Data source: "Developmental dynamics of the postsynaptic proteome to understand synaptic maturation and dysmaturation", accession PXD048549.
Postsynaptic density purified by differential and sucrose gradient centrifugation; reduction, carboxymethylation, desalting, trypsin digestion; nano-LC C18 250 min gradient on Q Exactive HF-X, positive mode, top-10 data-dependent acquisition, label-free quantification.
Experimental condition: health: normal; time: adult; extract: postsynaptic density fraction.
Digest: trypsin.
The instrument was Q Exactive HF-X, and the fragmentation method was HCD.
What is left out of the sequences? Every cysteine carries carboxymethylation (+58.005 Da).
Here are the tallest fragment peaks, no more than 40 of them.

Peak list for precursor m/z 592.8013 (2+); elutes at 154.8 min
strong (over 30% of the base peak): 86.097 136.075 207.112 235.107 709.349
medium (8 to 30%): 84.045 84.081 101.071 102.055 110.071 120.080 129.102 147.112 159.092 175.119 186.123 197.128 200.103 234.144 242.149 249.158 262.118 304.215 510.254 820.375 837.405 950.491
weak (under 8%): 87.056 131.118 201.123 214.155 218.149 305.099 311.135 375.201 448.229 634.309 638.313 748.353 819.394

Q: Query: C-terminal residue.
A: Lysine, written K.

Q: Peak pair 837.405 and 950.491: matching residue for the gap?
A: The gap amounts to 113.086; the matching residue is leucine or isoleucine (L/I) at residue mass 113.084.

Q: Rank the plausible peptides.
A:
1) AYIQAQFESK [99%]

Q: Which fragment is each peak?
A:
84.045,Imm-E-H2O
84.081,Imm-K-NH3
86.097,Imm-L/I
101.071,Imm-Q
102.055,Imm-E
120.080,Imm-F
129.102,y1-H2O+
136.075,Imm-Y
147.112,y1+
200.103,int QA
207.112,a2+
214.155,int IQ-CO
234.144,y2+
235.107,b2+
242.149,int IQ
510.254,y4+
638.313,y5+
709.349,y6+
819.394,y7-H2O+
820.375,y7-NH3+
837.405,y7+
950.491,y8+